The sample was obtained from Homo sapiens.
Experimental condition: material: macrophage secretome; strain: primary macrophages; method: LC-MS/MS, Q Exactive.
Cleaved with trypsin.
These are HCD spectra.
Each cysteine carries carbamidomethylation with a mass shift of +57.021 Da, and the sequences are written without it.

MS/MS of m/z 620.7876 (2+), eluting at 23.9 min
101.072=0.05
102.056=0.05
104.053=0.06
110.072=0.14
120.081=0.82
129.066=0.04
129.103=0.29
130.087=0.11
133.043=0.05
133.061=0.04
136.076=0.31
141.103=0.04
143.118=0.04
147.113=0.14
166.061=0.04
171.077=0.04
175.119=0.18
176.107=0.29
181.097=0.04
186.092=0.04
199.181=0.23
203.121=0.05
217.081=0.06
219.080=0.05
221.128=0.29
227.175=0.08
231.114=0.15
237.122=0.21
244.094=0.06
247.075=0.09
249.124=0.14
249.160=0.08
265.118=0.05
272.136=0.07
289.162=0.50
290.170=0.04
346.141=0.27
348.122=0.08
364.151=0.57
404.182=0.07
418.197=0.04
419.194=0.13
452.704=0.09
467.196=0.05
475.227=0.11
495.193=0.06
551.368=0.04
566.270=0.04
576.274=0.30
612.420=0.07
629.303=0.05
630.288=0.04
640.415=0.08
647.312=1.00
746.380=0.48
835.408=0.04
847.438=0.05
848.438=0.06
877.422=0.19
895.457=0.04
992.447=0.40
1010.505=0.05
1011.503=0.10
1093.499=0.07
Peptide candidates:
1. FTDMVATAN[Deamidated]NR [0.99]
PTMs: deamidation on N9
Chemical formula: C51H81N15O19S
Calculated mass: 1239.5554 Da
Error: +4.2 ppm
Cleavages seen: 9 of 10
Measured neutral mass: 1239.561 Da
Residues whose order the peaks leave open: A8-N9
Annotated peaks: 175.119 = y1 | 289.162 = y2 | 475.227 = y4 | 576.274 = y5 | 647.312 = y6 | 746.380 = y7 | 877.422 = y8 | 992.447 = y9 | 1093.499 = y10 | 249.124 = b2 | 364.151 = b3 | 495.193 = b4 | 272.136 = y2-NH3 | 629.303 = y6-H2O | 630.288 = y6-NH3 | 231.114 = b2-H2O | 346.141 = b3-H2O | 221.128 = a2 | 467.196 = a4 | 217.081 = internal TD | 219.080 = internal DM-CO | 247.075 = internal DM | 348.122 = internal TDM | 104.053 = imm. M | 120.081 = imm. F